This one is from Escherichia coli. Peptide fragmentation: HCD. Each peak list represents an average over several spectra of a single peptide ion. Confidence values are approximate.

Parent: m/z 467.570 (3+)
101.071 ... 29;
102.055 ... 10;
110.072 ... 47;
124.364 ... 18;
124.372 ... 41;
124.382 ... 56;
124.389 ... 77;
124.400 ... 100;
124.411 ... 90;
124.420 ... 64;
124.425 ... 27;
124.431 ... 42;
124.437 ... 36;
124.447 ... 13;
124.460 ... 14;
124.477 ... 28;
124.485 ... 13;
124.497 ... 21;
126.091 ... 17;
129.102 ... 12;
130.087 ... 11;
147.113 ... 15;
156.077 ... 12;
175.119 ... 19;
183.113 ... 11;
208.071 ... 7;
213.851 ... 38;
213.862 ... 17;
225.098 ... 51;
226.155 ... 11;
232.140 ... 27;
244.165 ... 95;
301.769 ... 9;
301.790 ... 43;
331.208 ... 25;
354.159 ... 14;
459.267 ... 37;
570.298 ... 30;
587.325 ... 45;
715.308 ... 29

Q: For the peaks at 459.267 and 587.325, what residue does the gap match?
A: The residue mass of glutamine (Q) is 128.059, which matches the gap of 128.058.

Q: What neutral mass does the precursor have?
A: A neutral mass of 1399.688 Da follows from (m/z − 1.00728) × 3.

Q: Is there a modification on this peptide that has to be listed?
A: Yes. Modification(s): oxidation on M5.

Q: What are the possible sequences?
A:
  LTHSM[Oxidation]EVQQVGR, probability 99%

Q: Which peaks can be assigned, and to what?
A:
101.071  Q immonium
102.055  E immonium
110.072  H immonium
175.119  y1
232.140  y2
331.208  y3
459.267  y4
570.298  y5-17
587.325  y5
715.308  b6

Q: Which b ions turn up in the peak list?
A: b6.

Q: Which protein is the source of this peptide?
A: Deoxyguanosinetriphosphate triphosphohydrolase (dgt, P15723), residues 67 to 78.